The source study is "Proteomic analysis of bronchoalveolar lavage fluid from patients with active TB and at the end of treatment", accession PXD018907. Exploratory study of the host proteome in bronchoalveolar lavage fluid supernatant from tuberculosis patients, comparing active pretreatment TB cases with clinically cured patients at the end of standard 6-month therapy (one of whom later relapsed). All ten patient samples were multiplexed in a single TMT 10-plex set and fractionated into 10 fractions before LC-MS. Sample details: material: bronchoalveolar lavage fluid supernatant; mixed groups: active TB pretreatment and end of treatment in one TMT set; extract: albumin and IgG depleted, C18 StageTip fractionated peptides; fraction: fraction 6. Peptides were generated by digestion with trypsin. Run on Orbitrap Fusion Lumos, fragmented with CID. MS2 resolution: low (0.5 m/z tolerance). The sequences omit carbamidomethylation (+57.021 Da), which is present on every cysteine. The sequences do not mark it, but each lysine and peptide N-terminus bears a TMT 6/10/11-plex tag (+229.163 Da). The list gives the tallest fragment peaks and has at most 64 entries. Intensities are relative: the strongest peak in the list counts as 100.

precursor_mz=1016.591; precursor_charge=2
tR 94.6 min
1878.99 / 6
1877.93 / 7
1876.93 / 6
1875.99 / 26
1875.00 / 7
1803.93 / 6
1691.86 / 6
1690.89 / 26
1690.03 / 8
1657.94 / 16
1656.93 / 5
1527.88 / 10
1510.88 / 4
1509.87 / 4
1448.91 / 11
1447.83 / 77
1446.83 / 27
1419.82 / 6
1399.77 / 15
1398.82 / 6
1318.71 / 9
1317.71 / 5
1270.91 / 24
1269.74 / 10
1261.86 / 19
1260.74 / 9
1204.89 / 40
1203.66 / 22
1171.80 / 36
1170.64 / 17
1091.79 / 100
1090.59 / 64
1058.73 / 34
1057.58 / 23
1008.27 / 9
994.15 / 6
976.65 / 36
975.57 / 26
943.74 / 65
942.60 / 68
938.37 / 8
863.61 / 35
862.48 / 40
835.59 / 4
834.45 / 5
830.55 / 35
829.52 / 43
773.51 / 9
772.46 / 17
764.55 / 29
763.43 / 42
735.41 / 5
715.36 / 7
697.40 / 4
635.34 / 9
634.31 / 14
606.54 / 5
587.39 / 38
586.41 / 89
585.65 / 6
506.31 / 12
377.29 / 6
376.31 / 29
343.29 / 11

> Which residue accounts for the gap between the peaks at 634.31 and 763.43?
Delta = 129.12; match: glutamate (E) (residue mass 129.04).

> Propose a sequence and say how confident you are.
IYQEVIDLGGEPIK, probability 99%

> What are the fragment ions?
m/z 376.31: y1
m/z 586.41: y3
m/z 715.36: y4
m/z 772.46: y5
m/z 829.52: y6
m/z 942.60: y7
m/z 1057.58: y8
m/z 1170.64: y9
m/z 1269.74: y10
m/z 1398.82: y11
m/z 1690.03: y13
m/z 343.29: b1
m/z 506.31: b2
m/z 634.31: b3
m/z 763.43: b4
m/z 862.48: b5
m/z 975.57: b6
m/z 1090.59: b7
m/z 1203.66: b8
m/z 1260.74: b9
m/z 1317.71: b10
m/z 1446.83: b11
m/z 1656.93: b13
m/z 697.40: y4-H2O
m/z 1509.87: y12-NH3
m/z 606.54: a3
m/z 735.41: a4
m/z 834.45: a5
m/z 377.29: y1 isotope
m/z 587.39: y3 isotope
m/z 773.51: y5 isotope
m/z 1510.88: y12-NH3 isotope